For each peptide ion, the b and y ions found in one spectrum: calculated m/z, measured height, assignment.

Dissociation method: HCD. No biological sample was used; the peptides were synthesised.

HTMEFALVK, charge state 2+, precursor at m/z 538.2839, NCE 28
147.11(81) (y1),239.11(60) (b2),246.18(51) (y2),
359.15(9) (b6^2+),359.27(13) (y3),415.70(4) (b7^2+),
430.30(6) (y4),499.20(9) (b4),577.37(14) (y5),
646.27(15) (b5),706.41(16) (y6),717.30(77) (b6),
830.39(84) (b7),837.45(88) (y7),929.45(37) (b8),
938.50(100) (y8)

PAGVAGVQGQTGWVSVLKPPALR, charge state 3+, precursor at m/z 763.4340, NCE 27
169.10(16) (b2),175.12(7) (y1),226.12(23) (b3),
325.19(51) (b4),341.22(5) (y6^2+),396.22(37) (b5),
447.30(2) (y8^2+),453.25(14) (b6),456.29(2) (y4),
490.82(14) (y9^2+),540.35(7) (y10^2+),552.31(33) (b7),
553.35(98) (y5),661.90(7) (y12^2+),680.37(21) (b8),
681.44(21) (y6),712.42(7) (y13^2+),776.45(7) (y14^2+),
794.52(26) (y7),804.96(47) (y15^2+),865.45(7) (b10),
868.99(60) (y16^2+),893.59(5) (y8),918.53(14) (y17^2+),
947.04(79) (y18^2+),966.50(7) (b11),980.63(26) (y9),
982.56(100) (y19^2+),1023.52(12) (b12),1032.09(7) (y20^2+),
1057.59(2) (b22^2+),1060.60(21) (y21^2+),1079.69(7) (y10),
1096.12(7) (y22^2+),1209.60(5) (b13),1395.70(2) (b15),
1423.84(2) (y13),1607.85(5) (b17)

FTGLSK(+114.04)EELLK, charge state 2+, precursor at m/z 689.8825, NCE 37
147.11(54) (y1),249.12(37) (b2),260.20(37) (y2),
306.14(24) (b3),373.28(22) (y3),419.23(3) (b4),
437.26(3) (y6^2+),480.77(17) (y7^2+),502.32(35) (y4),
506.26(2) (b5),537.31(10) (y8^2+),565.82(6) (y9^2+),
616.35(8) (y10^2+),631.37(48) (y5),748.40(1) (b6),
873.50(29) (y6),877.44(2) (b7),960.54(100) (y7),
1006.48(4) (b8),1073.62(18) (y8),1119.57(2) (b9),
1130.64(58) (y9),1231.69(13) (y10)